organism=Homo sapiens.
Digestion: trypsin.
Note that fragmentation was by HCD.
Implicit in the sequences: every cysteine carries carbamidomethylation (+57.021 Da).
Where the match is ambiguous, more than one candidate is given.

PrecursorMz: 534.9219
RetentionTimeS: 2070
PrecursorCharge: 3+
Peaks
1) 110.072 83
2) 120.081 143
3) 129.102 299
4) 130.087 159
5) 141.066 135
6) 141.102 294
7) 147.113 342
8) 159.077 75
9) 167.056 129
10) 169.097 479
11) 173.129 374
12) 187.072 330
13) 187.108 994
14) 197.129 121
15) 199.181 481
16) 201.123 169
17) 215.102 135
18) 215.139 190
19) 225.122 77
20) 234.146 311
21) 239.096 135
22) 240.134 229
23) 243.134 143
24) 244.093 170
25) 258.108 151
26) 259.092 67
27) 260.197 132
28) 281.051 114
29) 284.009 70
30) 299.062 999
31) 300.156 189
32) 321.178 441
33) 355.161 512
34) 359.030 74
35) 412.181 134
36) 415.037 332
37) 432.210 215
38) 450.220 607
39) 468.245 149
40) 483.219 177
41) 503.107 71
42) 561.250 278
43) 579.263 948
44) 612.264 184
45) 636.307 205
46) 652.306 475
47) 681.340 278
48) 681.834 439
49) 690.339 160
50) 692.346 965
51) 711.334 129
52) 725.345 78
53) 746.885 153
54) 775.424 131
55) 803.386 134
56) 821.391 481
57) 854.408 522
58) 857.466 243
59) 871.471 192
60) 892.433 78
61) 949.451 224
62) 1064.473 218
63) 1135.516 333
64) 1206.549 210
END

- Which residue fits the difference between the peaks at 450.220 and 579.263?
  Here the gap is 129.043, a match for glutamate (E) with its residue mass of 129.043.

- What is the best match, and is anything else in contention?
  {"ADLPAADGAELEESSK": "99%"}

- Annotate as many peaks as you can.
  147.113 = y1, 234.146 = y2, 321.178 = y3, 450.220 = y4, 579.263 = y5, 692.346 = y6, 821.391 = y7, 892.433 = y8, 949.451 = y9, 1064.473 = y10, 1135.516 = y11, 1206.549 = y12, 652.306 = y13²⁺, 187.072 = b2, 300.156 = b3, 468.245 = b5, 711.334 = b8, 129.102 = y1-H2O, 130.087 = y1-NH3, 432.210 = y4-H2O, 561.250 = y5-H2O, 803.386 = y7-H2O, 159.077 = a2, 141.102 = internal-PA-CO, 169.097 = internal-PA, 215.139 = internal-EL-CO, 225.122 = internal-EL-H2O, 240.134 = internal-PAA, 243.134 = internal-EL, 244.093 = internal-ADG, 258.108 = internal-AAD, 259.092 = internal-EE, 355.161 = internal-PAAD, 412.181 = internal-PAADG, 483.219 = internal-PAADGA